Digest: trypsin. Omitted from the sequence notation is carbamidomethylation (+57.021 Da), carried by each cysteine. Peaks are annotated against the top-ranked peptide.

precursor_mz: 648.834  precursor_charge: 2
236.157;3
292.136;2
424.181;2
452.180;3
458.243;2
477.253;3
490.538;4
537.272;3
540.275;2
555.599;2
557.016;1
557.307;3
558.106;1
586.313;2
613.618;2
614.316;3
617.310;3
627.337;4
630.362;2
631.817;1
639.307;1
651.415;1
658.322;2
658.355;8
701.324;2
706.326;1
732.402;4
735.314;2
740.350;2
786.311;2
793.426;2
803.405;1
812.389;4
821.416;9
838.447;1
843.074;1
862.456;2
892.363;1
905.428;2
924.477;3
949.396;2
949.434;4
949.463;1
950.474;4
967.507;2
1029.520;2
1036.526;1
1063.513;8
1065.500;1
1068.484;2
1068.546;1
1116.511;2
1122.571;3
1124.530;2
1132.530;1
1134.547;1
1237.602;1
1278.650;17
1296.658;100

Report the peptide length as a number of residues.
It has 11 residues.

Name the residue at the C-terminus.
K, lysine.

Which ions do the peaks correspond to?
458.243 y4-H2O | 540.275 b5-NH3 | 557.307 b5 | 639.307 y5 | 658.355 b6 | 740.350 y6 | 803.405 b7-H2O | 821.416 b7 | 924.477 y8 | 949.463 b8 | 1063.513 b9 | 1132.530 b10-H2O | 1296.658 precursor

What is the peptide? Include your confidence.
RSELATYQNSK, confident

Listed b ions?
b5, b6, b7, b8 and b9.

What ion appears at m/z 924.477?
For m/z 924.477, the assignment is y8: the last 8 residues (LATYQNSK), charge 1+.